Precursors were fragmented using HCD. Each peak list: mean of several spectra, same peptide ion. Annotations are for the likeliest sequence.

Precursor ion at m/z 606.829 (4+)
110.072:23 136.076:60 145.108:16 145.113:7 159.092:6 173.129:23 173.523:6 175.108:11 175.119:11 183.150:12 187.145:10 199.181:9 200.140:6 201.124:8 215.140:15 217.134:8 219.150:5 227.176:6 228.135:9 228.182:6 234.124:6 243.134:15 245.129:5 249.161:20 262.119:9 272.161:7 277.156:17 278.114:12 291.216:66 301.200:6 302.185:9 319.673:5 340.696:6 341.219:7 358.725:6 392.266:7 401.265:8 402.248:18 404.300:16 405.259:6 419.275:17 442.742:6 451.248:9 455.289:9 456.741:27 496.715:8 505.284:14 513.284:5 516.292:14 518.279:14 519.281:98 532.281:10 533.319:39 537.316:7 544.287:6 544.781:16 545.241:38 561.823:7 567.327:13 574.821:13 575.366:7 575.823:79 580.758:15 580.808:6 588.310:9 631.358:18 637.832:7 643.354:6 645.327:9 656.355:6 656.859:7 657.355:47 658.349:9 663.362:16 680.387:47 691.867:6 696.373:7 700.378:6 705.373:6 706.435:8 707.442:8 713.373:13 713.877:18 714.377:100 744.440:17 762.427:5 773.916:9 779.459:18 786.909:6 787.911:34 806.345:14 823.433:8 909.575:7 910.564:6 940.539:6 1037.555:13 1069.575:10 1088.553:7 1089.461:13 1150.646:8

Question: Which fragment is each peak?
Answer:
mz,ion
291.22,y(1)
419.28,y(2)
533.32,y(3)
680.39,y(4)
340.70,y(4)²⁺
779.46,y(5)
1037.56,b(6)
519.28,b(6)²⁺
1150.65,b(7)
575.82,b(7)²⁺
657.36,b(8)²⁺
714.38,b(9)²⁺
787.91,b(10)²⁺
823.43,b(11)²⁺
401.27,y(2)-H2O
402.25,y(2)-NH3
516.29,y(3)-NH3
663.36,y(4)-NH3
762.43,y(5)-NH3
705.37,b(9)-H2O²⁺
215.14,internal EI-CO
234.12,internal NF-CO
243.13,internal EI
249.16,internal IY-CO
262.12,internal NF
277.16,internal IY
278.11,internal YN
136.08,Imm-Y
145.11,whole tag

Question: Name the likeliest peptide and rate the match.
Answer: (itraq4)-FK(itraq4)ETNEIYNFAVFNQK(itraq4) - 0.99

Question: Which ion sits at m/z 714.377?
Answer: The ion b(9)²⁺ gives the peak at m/z 714.377; it corresponds to the first 9 residues (FKETNEIYN), charge 2+.